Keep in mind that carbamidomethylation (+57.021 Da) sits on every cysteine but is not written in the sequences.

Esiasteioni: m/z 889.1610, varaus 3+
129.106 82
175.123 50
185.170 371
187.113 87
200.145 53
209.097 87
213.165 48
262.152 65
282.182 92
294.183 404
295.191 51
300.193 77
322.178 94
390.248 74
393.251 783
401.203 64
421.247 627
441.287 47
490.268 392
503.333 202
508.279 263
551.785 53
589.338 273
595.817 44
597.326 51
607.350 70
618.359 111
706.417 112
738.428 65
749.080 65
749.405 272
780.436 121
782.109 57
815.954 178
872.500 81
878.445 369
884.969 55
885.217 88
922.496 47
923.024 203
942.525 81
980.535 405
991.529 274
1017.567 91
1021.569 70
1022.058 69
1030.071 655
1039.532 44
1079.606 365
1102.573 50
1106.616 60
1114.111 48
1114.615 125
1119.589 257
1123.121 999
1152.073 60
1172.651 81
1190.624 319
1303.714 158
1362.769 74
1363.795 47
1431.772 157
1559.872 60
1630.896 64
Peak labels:
ion	m/z
y2	262.152
y3	390.248
y4	503.333
y5	618.359
y6	749.405
y7	878.445
y8	991.529
y9	1119.589
y10	1190.624
y10^2	595.817
y11	1303.714
y12	1431.772
y13	1559.872
y13^2	780.436
y14	1630.896
y14^2	815.954
y15^2	872.500
y16^2	923.024
y17^2	980.535
y18^2	1030.071
y19^2	1079.606
y20^2	1123.121
y21^2	1172.651
y21^3	782.109
b3	322.178
b4	421.247
b5	508.279
b6	607.350
b7	706.417
b9	922.496
b11	1106.616
b13	1362.769
b14^2	738.428
y3-NH3^2	187.113
y9-NH3^2	551.785
y20-H2O^2	1114.111
y20-NH3^2	1114.615
b5-H2O	490.268
b6-H2O	589.338
b10-H2O	1017.567
a3	294.183
a4	393.251
LVS-H2O internal	282.182
LVS internal	300.193
SVVD internal	401.203
IAKQ internal	441.287
Plausible peptides:
#1 [-17.0265]-QPLVSVVDTIAKQLAQIEMDLKSR - 99%
Chemical formula: C117H201N31O37S
Calculated monoisotopic mass: 2664.4520 Da
Source protein: V-type proton ATPase subunit C 2 (ATP6V1C2, Q8NEY4)
Protein positions: 115-138
Protein's organism: Homo sapiens
Order not shown by the fragments: Q1-L3, S23-R24

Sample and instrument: The sample analysed here came from Homo sapiens. Proteolysis: trypsin. Fragmentation was done with HCD.